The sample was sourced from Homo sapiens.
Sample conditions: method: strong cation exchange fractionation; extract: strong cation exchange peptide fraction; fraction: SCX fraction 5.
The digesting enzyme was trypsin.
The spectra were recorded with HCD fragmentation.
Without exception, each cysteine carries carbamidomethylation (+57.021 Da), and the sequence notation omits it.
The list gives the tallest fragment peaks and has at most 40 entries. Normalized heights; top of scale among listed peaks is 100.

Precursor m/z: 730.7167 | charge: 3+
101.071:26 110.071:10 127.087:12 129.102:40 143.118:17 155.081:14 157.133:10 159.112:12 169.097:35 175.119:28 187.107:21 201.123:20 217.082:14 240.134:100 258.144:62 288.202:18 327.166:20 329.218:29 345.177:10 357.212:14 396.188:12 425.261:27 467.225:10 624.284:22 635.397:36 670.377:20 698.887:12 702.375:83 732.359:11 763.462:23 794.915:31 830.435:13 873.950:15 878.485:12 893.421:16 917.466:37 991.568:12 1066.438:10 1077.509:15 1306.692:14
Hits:
#1 VSAVSSAGAGPPAM(+15.99)LDQPIHIR | very high
Modifications: oxidation on M14
Chemical formula: C94H156N28O30S
Intensity explained: 76%
Protein: Myosin-binding protein H (MYBPH, Q13203)
Location: 145-166
Matched peaks:
101.071 26 Imm-Q
110.071 10 Imm-H
127.087 12 int. GP-CO
129.102 40 ?
143.118 17 ?
155.081 14 int. GP
157.133 10 ?
159.112 12 a2
169.097 35 b2-H2O
175.119 28 y1
187.107 21 b2
201.123 20 ?
217.082 14 ?
240.134 100 b3-H2O
258.144 62 b3
288.202 18 y2
327.166 20 ?
329.218 29 a4
345.177 10 int. SAVS
357.212 14 b4
396.188 12 ?
425.261 27 y3
467.225 10 ?
624.284 22 ?
635.397 36 y5
670.377 20 y12-CH4SO 2+
698.887 12 ?
702.375 83 y12 2+
732.359 11 ?
763.462 23 y6
794.915 31 y15 2+
830.435 13 y16 2+
873.950 15 y17 2+
878.485 12 y7
893.421 16 ?
917.466 37 y18 2+
991.568 12 y8
1066.438 10 ?
1077.509 15 ?
1306.692 14 y11